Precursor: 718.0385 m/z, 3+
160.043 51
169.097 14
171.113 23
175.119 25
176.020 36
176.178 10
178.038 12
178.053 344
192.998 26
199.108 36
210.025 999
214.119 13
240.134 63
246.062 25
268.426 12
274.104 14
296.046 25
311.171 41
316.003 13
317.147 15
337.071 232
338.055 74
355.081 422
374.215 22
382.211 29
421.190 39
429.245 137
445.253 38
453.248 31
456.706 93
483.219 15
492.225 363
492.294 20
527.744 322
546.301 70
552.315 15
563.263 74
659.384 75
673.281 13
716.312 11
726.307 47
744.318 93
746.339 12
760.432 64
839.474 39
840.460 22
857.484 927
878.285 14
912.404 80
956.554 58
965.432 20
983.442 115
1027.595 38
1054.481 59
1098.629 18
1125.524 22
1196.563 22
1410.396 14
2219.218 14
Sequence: TDGAQEAAPAAAAAVPTLTAAQR
Reliability: 0.99
Modified residues: none | Molecular formula: C90H150N28O33 | Precursor mass error: +0.8 ppm | Explained intensity: 39% | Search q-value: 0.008 | Observed mass: 2151.094 Da | Order not shown by the fragments: T1-G3, A4-Q5, E6-A7, P9-A10, A21-Q22
Interpreted peaks: 175.12 -> y1, 374.22 -> y3, 445.25 -> y4, 546.30 -> y5, 659.38 -> y6, 760.43 -> y7, 857.48 -> y8, 429.25 -> y8++, 956.55 -> y9, 1027.60 -> y10, 1098.63 -> y11, 840.46 -> y18++, 274.10 -> b3, 673.28 -> b7, 744.32 -> b8, 912.40 -> b10, 983.44 -> b11, 1054.48 -> b12, 1125.52 -> b13, 1196.56 -> b14, 839.47 -> y8-H2O, 726.31 -> b8-H2O, 965.43 -> b11-H2O, 214.12 -> internal AAA, 240.13 -> internal AAP, 311.17 -> internal AAPA, 382.21 -> internal PAAAA, 453.25 -> internal PAAAAA

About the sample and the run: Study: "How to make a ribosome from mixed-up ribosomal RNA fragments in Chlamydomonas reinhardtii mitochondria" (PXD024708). Taxonomy: Chlamydomonas reinhardtii. The digestion used trypsin. Tandem mass spectra were obtained on Q Exactive.